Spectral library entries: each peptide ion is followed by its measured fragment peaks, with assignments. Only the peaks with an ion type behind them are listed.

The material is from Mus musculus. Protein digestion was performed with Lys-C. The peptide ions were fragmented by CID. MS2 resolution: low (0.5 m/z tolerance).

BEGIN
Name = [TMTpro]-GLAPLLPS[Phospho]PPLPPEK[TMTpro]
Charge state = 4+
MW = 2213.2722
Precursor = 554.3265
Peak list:
387.79 / 100.0 "y4^2"
435.42 / 15.6 "b6^2 or y5-H2O^2"
451.34 / 4.5 "y1"
546.11 / 8.1 "b3"
580.30 / 2.5 "y2"
671.83 / 4.2 "b11-H3PO4^2"
673.49 / 29.3 "y9^2"
677.31 / 5.1 "y3"
678.37 / 1.7 "y3 iso1"
721.09 / 15.0 "b11^2 or y10-H2O^2"
869.46 / 33.1 "b6"
END
Assignment confidence: very strong, 99%

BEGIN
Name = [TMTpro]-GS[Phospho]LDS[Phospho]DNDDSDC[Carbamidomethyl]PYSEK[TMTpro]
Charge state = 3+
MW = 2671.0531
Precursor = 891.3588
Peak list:
451.35 / 61.6 "y1"
452.32 / 6.8 "y1 iso1"
464.36 / 88.7 "y5^2"
544.49 / 43.0 "y6^2 or b3-H3PO4"
562.42 / 7.2 "y2-H2O"
580.30 / 51.1 "y2"
601.66 / 6.1 "y7^2"
645.34 / 14.6 "y8^2"
649.38 / 8.3 "y3-H2O"
667.32 / 100.0 "y3"
668.49 / 19.3 "y3 iso1"
744.13 / 9.7 "b11-H3PO4^2"
757.26 / 13.1 "b4"
760.33 / 13.3 "y10^2"
793.42 / 14.9 "b11^2"
817.85 / 7.3 "y11^2"
824.13 / 41.2 "b12-H3PO4^2"
830.34 / 13.2 "y4"
864.30 / 12.3 "b12-H2O^2"
954.30 / 23.8 "b14-H3PO4^2"
994.42 / 11.4 "b14-H2O^2"
1062.47 / 8.9 "b16-H3PO4^2"
1111.23 / 7.2 "b16^2"
1153.30 / 7.1 "b7"
1383.39 / 10.3 "b9"
1585.52 / 17.1 "b11"
1586.47 / 8.4 "b11 iso1"
1647.58 / 14.0 "b12-H3PO4"
1728.54 / 7.0 "b12-NH3"
1745.56 / 46.6 "b12"
1746.59 / 22.1 "b12 iso1"
END
Assignment confidence: very strong, 98%